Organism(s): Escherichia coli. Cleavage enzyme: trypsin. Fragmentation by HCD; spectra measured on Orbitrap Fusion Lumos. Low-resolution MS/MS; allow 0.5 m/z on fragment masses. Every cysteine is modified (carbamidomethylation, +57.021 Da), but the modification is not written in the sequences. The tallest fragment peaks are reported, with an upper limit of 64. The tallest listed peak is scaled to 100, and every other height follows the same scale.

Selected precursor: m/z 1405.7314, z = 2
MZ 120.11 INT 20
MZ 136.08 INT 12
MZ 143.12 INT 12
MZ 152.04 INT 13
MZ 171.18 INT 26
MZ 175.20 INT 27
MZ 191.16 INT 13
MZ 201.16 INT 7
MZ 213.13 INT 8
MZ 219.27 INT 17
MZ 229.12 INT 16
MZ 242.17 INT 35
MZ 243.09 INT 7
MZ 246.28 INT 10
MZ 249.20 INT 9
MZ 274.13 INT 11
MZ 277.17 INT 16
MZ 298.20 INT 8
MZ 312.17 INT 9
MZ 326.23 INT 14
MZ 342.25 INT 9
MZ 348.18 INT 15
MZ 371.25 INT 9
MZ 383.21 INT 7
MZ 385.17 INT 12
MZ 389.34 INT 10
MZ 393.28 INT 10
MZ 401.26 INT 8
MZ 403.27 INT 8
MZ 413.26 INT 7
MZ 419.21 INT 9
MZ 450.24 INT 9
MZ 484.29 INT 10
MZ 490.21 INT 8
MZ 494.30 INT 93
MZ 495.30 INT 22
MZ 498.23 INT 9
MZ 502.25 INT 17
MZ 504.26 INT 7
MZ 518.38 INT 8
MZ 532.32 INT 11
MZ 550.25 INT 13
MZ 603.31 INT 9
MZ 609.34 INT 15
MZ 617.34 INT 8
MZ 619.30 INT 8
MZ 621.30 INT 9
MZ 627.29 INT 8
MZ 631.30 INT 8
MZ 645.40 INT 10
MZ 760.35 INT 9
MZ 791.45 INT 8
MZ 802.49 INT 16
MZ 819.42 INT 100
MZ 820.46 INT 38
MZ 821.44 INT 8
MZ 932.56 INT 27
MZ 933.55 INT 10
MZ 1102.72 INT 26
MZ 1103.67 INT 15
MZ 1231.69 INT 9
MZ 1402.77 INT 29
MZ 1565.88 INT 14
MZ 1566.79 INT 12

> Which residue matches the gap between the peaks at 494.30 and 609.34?
Taking the difference yields 115.04, in agreement with aspartate (D), residue mass 115.03.

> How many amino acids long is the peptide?
The peptide is 26 residues long.

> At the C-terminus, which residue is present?
Arginine, symbol R.

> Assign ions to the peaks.
175.20  y1
246.28  y2
393.28  y3
494.30  y4
609.34  y5
819.42  y7
932.56  y8
1102.72  y10
1231.69  y11
1402.77  y13
1565.88  y14
171.18  b2
242.17  b3
389.34  b4
518.38  b5
619.30  b6
791.45  b8
229.12  y2-NH3
802.49  y7-NH3
371.25  b4-H2O
143.12  a2
490.21  a5
120.11  imm(F)
136.08  imm(Y)
495.30  y4 iso1
820.46  y7 iso1
933.55  y8 iso1
1103.67  y10 iso1
1566.79  y14 iso1

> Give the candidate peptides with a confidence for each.
AVAFETGDIDLLYGNEGLLPLDTFAR 90%